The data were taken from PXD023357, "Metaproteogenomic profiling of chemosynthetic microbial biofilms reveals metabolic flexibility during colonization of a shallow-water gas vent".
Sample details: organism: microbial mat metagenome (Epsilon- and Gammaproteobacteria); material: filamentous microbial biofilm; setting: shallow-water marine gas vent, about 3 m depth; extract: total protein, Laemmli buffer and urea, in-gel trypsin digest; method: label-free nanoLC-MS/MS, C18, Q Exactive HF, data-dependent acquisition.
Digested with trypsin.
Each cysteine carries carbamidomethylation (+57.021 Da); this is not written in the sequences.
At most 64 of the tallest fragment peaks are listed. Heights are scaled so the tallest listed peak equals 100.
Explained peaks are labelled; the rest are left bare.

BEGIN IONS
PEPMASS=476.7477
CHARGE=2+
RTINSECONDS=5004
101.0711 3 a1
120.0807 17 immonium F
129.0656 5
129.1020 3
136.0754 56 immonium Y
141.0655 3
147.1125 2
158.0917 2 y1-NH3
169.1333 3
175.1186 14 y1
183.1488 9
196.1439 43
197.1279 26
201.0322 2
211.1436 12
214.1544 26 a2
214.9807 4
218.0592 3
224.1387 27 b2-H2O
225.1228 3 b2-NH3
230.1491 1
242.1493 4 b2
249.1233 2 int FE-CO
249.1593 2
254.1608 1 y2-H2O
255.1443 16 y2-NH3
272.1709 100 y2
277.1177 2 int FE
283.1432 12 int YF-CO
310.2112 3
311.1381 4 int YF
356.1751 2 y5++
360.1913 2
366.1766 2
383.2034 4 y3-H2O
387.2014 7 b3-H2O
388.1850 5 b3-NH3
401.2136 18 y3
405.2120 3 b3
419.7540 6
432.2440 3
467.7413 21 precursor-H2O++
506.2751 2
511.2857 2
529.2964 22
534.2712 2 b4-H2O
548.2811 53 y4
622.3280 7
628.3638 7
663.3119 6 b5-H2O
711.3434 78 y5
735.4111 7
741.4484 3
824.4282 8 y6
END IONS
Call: QLYFEPR [99%]
Modified residues: none; Elemental formula: C45H65N11O12; Monoisotopic mass: 951.4814 Da; Matched intensity: 73%; Cleavages seen: 6 of 6; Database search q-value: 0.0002; Order taken from the database: none